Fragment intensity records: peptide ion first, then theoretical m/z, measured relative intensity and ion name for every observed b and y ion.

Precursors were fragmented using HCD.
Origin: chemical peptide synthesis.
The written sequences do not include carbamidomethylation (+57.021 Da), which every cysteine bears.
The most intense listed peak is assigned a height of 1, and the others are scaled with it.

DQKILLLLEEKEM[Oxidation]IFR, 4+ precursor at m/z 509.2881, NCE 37
```
175.1190:0.580 "y1"
244.0928:0.284 "b2"
299.6816:0.045 "b5^2+"
322.1874:0.364 "y2"
356.2236:0.102 "b6^2+"
372.1878:0.227 "b3"
420.2258:0.409 "y6^2+"
435.2714:0.295 "y3"
484.7471:0.398 "y7^2+"
485.2718:0.989 "b4"
549.2684:0.443 "y8^2+"
582.3068:0.261 "y4"
598.3559:1.000 "b5"
605.8105:0.864 "y9^2+"
662.3525:0.307 "y10^2+"
711.3494:0.284 "y5"
718.8945:0.068 "y11^2+"
775.4365:0.364 "y12^2+"
824.5240:0.182 "b7"
839.4444:0.261 "y6"
968.4870:0.239 "y7"
1097.5295:0.080 "y8"
```

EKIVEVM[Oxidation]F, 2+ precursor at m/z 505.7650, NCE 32
```
166.0863:1.000 "y1"
258.1448:0.220 "b2"
313.1216:0.750 "y2"
349.7078:0.030 "b6^2+"
371.2289:0.290 "b3"
412.1901:0.120 "y3"
470.2973:0.200 "b4"
599.3399:0.310 "b5"
698.4083:0.460 "b6"
845.4437:0.090 "b7"
```

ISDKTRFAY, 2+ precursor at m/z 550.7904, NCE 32
```
182.0812:0.290 "y1"
201.1234:0.140 "b2"
253.1183:0.050 "y2"
351.2007:0.040 "b6^2+"
393.2189:0.200 "y6^2+"
424.7349:0.050 "b7^2+"
444.2453:0.020 "b4"
450.7323:0.220 "y7^2+"
460.2534:0.130 "b8^2+"
494.2484:1.000 "y8^2+"
556.2878:0.090 "y4"
657.3355:0.540 "y5"
701.3940:0.050 "b6"
785.4304:0.410 "y6"
848.4625:0.030 "b7"
900.4574:0.520 "y7"
987.4894:0.830 "y8"
```

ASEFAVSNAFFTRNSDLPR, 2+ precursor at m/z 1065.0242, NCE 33
```
159.0764:0.020 "b2"
175.1190:0.140 "y1"
272.1717:0.150 "y2"
288.1190:0.050 "b3"
385.2558:1.000 "y3"
435.1874:0.070 "b4"
500.2827:0.020 "y4"
506.2245:0.090 "b5"
605.2930:0.040 "b6"
662.3439:0.030 "y11^2+"
701.3577:0.040 "y6"
719.3653:0.020 "y12^2+"
762.8813:0.030 "y13^2+"
812.4155:0.020 "y14^2+"
847.9341:0.030 "y15^2+"
877.4050:0.020 "b9"
921.4683:0.180 "y16^2+"
958.5065:0.020 "y8"
985.9896:0.020 "y17^2+"
1744.7925:0.210 "b16"
```

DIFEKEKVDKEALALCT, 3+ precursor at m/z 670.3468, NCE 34
```
120.0655:0.570 "y1"
229.1183:0.550 "b2"
280.0962:1.000 "y2"
376.1867:0.220 "b3"
393.1802:0.030 "y3"
495.2687:0.010 "b8^2+"
505.2293:0.090 "b4"
552.7822:0.010 "b9^2+"
560.2894:0.030 "y10^2+"
616.8297:0.050 "b10^2+"
624.3369:0.020 "y11^2+"
633.3243:0.030 "b5"
681.3510:0.080 "b11^2+"
716.8696:0.160 "b12^2+"
752.9056:0.060 "y13^2+"
762.3668:0.080 "b6"
773.4116:0.160 "b13^2+"
808.9302:0.320 "b14^2+"
817.4269:0.010 "y14^2+"
865.4722:0.100 "b15^2+"
890.4618:0.040 "b7"
945.4875:0.010 "b16^2+"
989.5302:0.040 "b8"
1104.5571:0.040 "b9"
```

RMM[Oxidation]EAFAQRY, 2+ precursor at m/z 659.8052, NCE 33
```
182.0812:0.271 "y1"
288.1489:0.085 "b2"
318.1356:0.068 "b5^2+"
338.1823:0.153 "y2"
391.6698:0.051 "b6^2+"
427.1884:0.068 "b7^2+"
435.1843:0.068 "b3"
466.2408:0.102 "y3"
537.2780:1.000 "y4"
564.2269:0.254 "b4"
569.2682:0.712 "b9^2+"
635.2640:0.390 "b5"
684.3464:0.254 "y5"
755.3835:0.746 "y6"
782.3324:0.525 "b6"
853.3695:0.508 "b7"
884.4261:0.322 "y7"
981.4281:0.271 "b8"
1031.4615:0.085 "y8"
1162.5020:0.136 "y9"
```

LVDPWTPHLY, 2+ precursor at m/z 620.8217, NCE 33
```
182.0812:0.080 "y1"
213.1598:0.430 "b2"
295.1652:0.100 "y2"
328.1867:0.270 "b3"
408.7056:0.010 "y6^2+"
432.2242:0.400 "y3"
457.2320:0.330 "y7^2+"
514.7454:0.040 "y8^2+"
529.2769:1.000 "y4"
530.2847:0.310 "b9^2+"
611.3188:0.010 "b5"
630.3246:0.270 "y5"
712.3665:0.010 "b6"
816.4039:0.170 "y6"
913.4567:0.560 "y7"
946.4781:0.020 "b8"
1028.4836:0.260 "y8"
1127.5520:0.030 "y9"
```

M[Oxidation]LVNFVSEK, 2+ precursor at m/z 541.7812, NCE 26
```
147.1128:0.070 "y1"
261.1267:0.420 "b2"
276.1554:0.040 "y2"
360.1952:0.330 "b3"
363.1874:0.270 "y3"
411.7214:0.030 "y7^2+"
462.2558:0.130 "y4"
474.2381:0.030 "b4"
609.3243:0.140 "y5"
621.3065:0.050 "b5"
720.3749:0.030 "b6"
723.3672:0.710 "y6"
822.4356:1.000 "y7"
935.5197:0.160 "y8"
```

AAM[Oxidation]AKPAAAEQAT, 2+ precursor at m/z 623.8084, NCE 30
```
120.0655:0.240 "y1"
143.0815:0.180 "b2"
191.1026:0.380 "y2"
290.1169:0.550 "b3"
319.1612:0.150 "y3"
361.1540:0.470 "b4"
364.6916:0.080 "b8^2+"
400.2102:0.280 "b9^2+"
448.2038:0.030 "y4"
464.7315:1.000 "b10^2+"
489.2490:0.200 "b5"
519.2409:0.010 "y5"
528.7607:0.640 "b11^2+"
564.2793:0.310 "b12^2+"
586.3018:0.090 "b6"
590.2780:0.010 "y6"
657.3389:0.260 "b7"
728.3760:0.400 "b8"
758.3679:0.120 "y8"
799.4131:0.690 "b9"
886.4629:0.040 "y9"
928.4557:0.780 "b10"
957.5000:0.070 "y10"
1056.5143:0.230 "b11"
1104.5354:0.020 "y11"
1127.5514:0.020 "b12"
```

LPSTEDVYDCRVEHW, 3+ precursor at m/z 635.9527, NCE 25
```
205.0972:0.250 "y1"
211.1441:0.222 "b2"
298.1761:0.056 "b3"
342.1561:0.083 "y2"
443.7031:0.500 "y6^2+"
582.7482:0.083 "y8^2+"
632.2824:0.167 "y9^2+"
643.2933:0.056 "b6"
689.7959:0.139 "y10^2+"
754.3171:0.167 "y11^2+"
782.8510:0.083 "b13^2+"
804.8410:0.278 "y12^2+"
848.3570:1.000 "y13^2+"
851.3805:0.222 "b14^2+"
886.3988:0.028 "y6"
896.8834:0.444 "y14^2+"
1020.4520:0.083 "b9"
1164.4891:0.028 "y8"
```